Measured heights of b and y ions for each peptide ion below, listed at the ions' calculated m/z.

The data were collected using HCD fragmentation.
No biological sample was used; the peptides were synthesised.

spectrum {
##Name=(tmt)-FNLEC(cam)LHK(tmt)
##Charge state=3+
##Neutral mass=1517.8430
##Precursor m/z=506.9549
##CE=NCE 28
x=257.17 y=10000 = y2++
x=313.71 y=2000 = y3++
x=376.28 y=7402 = y1
x=377.24 y=200 = b1
x=393.73 y=3000 = y4++
x=458.25 y=500 = y5++
x=491.28 y=1899 = b2
x=513.33 y=9502 = y2
x=514.79 y=200 = y6++
x=571.81 y=300 = y7++
x=572.29 y=1500 = b7++
x=604.37 y=2100 = b3
x=626.42 y=1200 = y3
x=733.41 y=3201 = b4
x=786.45 y=700 = y4
x=893.44 y=2200 = b5
x=1006.52 y=1600 = b6
}

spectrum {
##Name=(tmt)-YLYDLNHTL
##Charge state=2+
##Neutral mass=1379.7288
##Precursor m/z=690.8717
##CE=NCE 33
x=233.15 y=900 = y2
x=370.21 y=1801 = y3
x=393.23 y=1200 = b1
x=484.25 y=400 = y4
x=506.32 y=1300 = b2
x=574.80 y=3999 = b7++
x=597.34 y=300 = y5
x=625.32 y=3899 = b8++
x=669.38 y=1200 = b3
x=784.41 y=7402 = b4
x=897.49 y=3301 = b5
x=1011.53 y=10000 = b6
x=1148.59 y=200 = b7
}

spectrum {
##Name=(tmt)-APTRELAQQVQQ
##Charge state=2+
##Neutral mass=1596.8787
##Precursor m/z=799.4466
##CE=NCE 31
x=147.08 y=1200 = y1
x=275.14 y=1500 = y2
x=301.21 y=3301 = b1
x=374.20 y=500 = y3
x=449.27 y=200 = b6++
x=484.79 y=300 = b7++
x=502.26 y=300 = y4
x=548.82 y=1000 = b8++
x=612.85 y=6602 = b9++
x=630.32 y=500 = y5
x=649.35 y=200 = y11++
x=655.41 y=100 = b4
x=662.38 y=5601 = b10++
x=701.36 y=100 = y6
x=726.41 y=10000 = b11++
x=784.45 y=300 = b5
x=897.54 y=500 = b6
x=968.57 y=700 = b7
x=1096.63 y=900 = b8
x=1224.69 y=1200 = b9
x=1297.69 y=2400 = y11
x=1323.76 y=1400 = b10
x=1451.82 y=400 = b11
}

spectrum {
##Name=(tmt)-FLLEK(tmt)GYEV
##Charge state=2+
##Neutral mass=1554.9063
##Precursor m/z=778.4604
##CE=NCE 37
x=377.24 y=10000 = b1
x=490.32 y=7202 = b2
x=545.36 y=3701 = b5++
x=573.87 y=3899 = b6++
x=603.41 y=4399 = b3
x=655.40 y=5000 = b7++
x=719.92 y=8599 = b8++
x=732.45 y=5400 = b4
x=824.47 y=4500 = y5
x=953.51 y=3101 = y6
x=1066.60 y=3201 = y7
x=1179.68 y=3501 = y8
}

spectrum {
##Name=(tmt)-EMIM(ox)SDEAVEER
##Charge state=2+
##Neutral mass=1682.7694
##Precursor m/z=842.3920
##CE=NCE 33
x=175.12 y=7500 = y1
x=304.16 y=10000 = y2
x=359.21 y=7002 = b1
x=433.20 y=700 = y3
x=490.25 y=5898 = b2
x=532.27 y=600 = y4
x=541.23 y=500 = y9++
x=603.34 y=6099 = b3
x=732.35 y=7300 = y6
x=750.37 y=900 = b4
x=847.38 y=1200 = y7
x=934.41 y=1801 = y8
x=952.43 y=1500 = b6
x=1081.47 y=800 = b7
x=1152.51 y=900 = b8
x=1325.57 y=300 = y11
x=1509.67 y=300 = b11
}

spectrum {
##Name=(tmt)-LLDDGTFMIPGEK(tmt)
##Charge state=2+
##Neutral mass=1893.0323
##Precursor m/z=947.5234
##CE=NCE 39
x=343.25 y=3999 = b1
x=376.28 y=3000 = y1
x=456.34 y=1400 = b2
x=505.32 y=400 = y2
x=562.34 y=500 = y3
x=571.37 y=2500 = b3
x=659.39 y=10000 = y4
x=686.39 y=2800 = b4
x=743.41 y=500 = b5
x=772.48 y=800 = y5
x=844.46 y=1100 = b6
x=903.52 y=400 = y6
x=991.53 y=1801 = b7
x=1050.59 y=300 = y7
x=1122.57 y=2300 = b8
x=1208.65 y=500 = y9
x=1235.65 y=1100 = b9
x=1323.68 y=200 = y10
}

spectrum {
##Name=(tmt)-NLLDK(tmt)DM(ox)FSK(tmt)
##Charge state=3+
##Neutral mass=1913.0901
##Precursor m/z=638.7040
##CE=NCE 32
x=344.21 y=1801 = b1
x=376.28 y=1300 = y1
x=457.30 y=1500 = b2
x=463.31 y=1100 = y2
x=521.84 y=1100 = b5++
x=570.38 y=1100 = b3
x=579.35 y=10000 = b6++
x=610.38 y=1700 = y3
x=615.35 y=5098 = y6++
x=652.87 y=800 = b7++
x=672.87 y=1100 = y7++
x=685.41 y=6099 = b4
x=726.40 y=200 = b8++
x=729.41 y=900 = y8++
x=757.41 y=1899 = y4
x=769.92 y=300 = b9++
x=785.95 y=900 = y9++
x=1157.69 y=200 = b6
x=1538.83 y=300 = b9
}

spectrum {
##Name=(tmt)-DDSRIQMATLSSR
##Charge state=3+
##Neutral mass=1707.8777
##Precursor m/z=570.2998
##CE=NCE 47
x=175.12 y=10000 = y1
x=262.15 y=1000 = y2
x=345.20 y=3601 = b1
x=349.18 y=1700 = y3
x=352.18 y=2000 = b4++
x=408.72 y=600 = b5++
x=460.22 y=7202 = b2
x=462.27 y=1600 = y4
x=472.75 y=2100 = b6++
x=538.27 y=1300 = b7++
x=547.26 y=1600 = b3
x=563.31 y=1500 = y5
x=573.79 y=1000 = b8++
x=624.32 y=1000 = b9++
x=625.34 y=2400 = y11++
x=634.35 y=2800 = y6
x=765.39 y=2400 = y7
x=893.45 y=1400 = y8
x=1006.53 y=1100 = y9
}

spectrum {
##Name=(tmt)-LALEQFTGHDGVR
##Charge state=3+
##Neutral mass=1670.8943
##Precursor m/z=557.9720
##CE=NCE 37
x=175.12 y=2200 = y1
x=274.19 y=200 = y2
x=292.15 y=2900 = y5++
x=320.66 y=1700 = y6++
x=331.21 y=7402 = y3
x=343.25 y=2100 = b1
x=371.19 y=1300 = y7++
x=414.29 y=7100 = b2
x=444.72 y=500 = y8++
x=446.24 y=3000 = y4
x=527.38 y=9600 = b3
x=583.29 y=2300 = y5
x=640.32 y=6401 = y6
x=656.42 y=10000 = b4
x=671.35 y=400 = b10++
x=699.86 y=300 = b11++
x=741.36 y=6802 = y7
x=784.48 y=6401 = b5
x=888.43 y=3301 = y8
x=931.55 y=800 = b6
x=1016.49 y=800 = y9
x=1032.59 y=300 = b7
x=1089.61 y=300 = b8
x=1145.53 y=200 = y10
}

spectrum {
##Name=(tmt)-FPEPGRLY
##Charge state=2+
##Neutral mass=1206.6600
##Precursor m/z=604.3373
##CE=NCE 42
x=182.08 y=700 = y1
x=295.17 y=1500 = y2
x=377.24 y=6802 = b1
x=451.27 y=300 = y3
x=457.26 y=1200 = b6++
x=474.29 y=600 = b2
x=508.29 y=300 = y4
x=603.33 y=5601 = b3
x=605.34 y=10000 = y5
x=734.38 y=300 = y6
x=757.41 y=700 = b5
x=831.44 y=4099 = y7
}

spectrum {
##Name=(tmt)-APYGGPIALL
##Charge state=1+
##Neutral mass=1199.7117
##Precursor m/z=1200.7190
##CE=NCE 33
x=301.21 y=10000 = b1
x=316.22 y=200 = y3
x=398.26 y=1400 = b2
x=526.36 y=1300 = y5
x=561.32 y=4399 = b3
x=583.38 y=300 = y6
x=618.34 y=4299 = b4
x=640.40 y=300 = y7
x=675.37 y=6201 = b5
x=772.42 y=1000 = b6
x=803.47 y=200 = y8
x=885.50 y=5400 = b7
x=900.52 y=4700 = y9
x=956.54 y=7998 = b8
x=1069.62 y=4299 = b9
}

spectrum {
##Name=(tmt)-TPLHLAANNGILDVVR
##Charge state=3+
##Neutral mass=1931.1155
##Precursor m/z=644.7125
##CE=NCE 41
x=175.12 y=1899 = y1
x=274.19 y=300 = y2
x=331.22 y=1500 = b1
x=339.71 y=5601 = b4++
x=373.26 y=2200 = y3
x=396.25 y=1200 = b5++
x=428.27 y=200 = b2
x=431.77 y=900 = b6++
x=467.29 y=200 = b7++
x=488.28 y=600 = y4
x=524.31 y=100 = b8++
x=541.35 y=10000 = b3
x=601.37 y=800 = y5
x=609.84 y=400 = b10++
x=678.41 y=1500 = b4
x=714.45 y=300 = y6
x=771.47 y=800 = y7
x=791.50 y=200 = b5
x=862.53 y=100 = b6
x=885.52 y=600 = y8
x=999.56 y=600 = y9
x=1070.60 y=1000 = y10
x=1141.63 y=1000 = y11
x=1254.72 y=300 = y12
}

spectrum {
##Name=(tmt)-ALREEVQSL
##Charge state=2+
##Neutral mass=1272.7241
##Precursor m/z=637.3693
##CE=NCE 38
x=132.10 y=2200 = y1
x=219.13 y=3401 = y2
x=301.21 y=1400 = b1
x=347.19 y=600 = y3
x=350.22 y=1300 = b4++
x=414.29 y=1300 = b2
x=414.74 y=7900 = b5++
x=464.28 y=2200 = b6++
x=528.31 y=10000 = b7++
x=570.39 y=400 = b3
x=571.82 y=4500 = b8++
x=699.44 y=300 = b4
x=828.48 y=2200 = b5
x=860.45 y=400 = y7
x=927.55 y=1500 = b6
x=973.53 y=900 = y8
x=1055.60 y=1300 = b7
}

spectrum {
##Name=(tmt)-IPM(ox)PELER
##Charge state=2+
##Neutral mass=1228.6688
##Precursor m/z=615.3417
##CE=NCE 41
x=175.12 y=8438 = y1
x=304.16 y=625 = y2
x=322.17 y=469 = y5++
x=343.25 y=10000 = b1
x=417.25 y=3438 = y3
x=440.31 y=625 = b2
x=546.29 y=312 = y4
x=587.34 y=1406 = b3
x=643.34 y=3750 = y5
x=813.44 y=156 = b5
x=887.43 y=469 = y7
}